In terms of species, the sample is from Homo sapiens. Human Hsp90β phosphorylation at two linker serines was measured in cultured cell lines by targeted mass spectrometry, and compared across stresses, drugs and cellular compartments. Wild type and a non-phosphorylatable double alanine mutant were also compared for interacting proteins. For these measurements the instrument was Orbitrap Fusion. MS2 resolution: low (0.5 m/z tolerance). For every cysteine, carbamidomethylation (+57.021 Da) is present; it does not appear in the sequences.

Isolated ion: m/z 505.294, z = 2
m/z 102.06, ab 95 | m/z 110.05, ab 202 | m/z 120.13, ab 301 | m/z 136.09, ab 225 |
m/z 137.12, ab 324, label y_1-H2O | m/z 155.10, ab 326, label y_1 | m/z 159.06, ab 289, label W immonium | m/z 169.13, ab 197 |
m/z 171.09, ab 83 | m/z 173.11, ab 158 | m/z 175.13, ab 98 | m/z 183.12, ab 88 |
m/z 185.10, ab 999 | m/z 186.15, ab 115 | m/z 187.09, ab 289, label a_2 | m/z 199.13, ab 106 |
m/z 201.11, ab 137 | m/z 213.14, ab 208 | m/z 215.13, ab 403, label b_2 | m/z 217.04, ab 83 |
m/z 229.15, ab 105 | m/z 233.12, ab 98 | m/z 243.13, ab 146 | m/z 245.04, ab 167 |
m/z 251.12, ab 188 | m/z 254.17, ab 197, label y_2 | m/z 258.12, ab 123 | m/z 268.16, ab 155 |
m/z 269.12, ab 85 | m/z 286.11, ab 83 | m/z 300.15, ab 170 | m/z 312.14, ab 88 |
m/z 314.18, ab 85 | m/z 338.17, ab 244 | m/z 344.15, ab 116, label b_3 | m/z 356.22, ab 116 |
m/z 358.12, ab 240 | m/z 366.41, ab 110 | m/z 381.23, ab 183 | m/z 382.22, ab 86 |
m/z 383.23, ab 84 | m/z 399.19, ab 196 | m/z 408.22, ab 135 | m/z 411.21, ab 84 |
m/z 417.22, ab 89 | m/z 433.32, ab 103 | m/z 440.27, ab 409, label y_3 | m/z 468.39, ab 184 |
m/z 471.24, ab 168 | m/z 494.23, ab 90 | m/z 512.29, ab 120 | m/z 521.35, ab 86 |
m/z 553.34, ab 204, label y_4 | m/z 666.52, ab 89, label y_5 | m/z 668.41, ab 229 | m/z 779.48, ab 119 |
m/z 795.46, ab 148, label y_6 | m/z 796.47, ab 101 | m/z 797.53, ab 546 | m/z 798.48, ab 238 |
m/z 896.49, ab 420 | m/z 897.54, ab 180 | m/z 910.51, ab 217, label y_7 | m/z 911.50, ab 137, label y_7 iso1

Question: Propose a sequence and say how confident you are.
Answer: {"VDEIIWVK(+8)": "99%"}

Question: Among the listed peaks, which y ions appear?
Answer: y1, y2, y3, y4, y5, y6 and y7.

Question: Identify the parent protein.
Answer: N(6)-adenosine-methyltransferase catalytic subunit METTL3 (METTL3, Q86U44), residues 452 to 459.

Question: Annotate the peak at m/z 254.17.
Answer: m/z 254.17: y_2, the last 2 residues (VK), charge 1+.

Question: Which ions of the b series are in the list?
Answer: b2 and b3.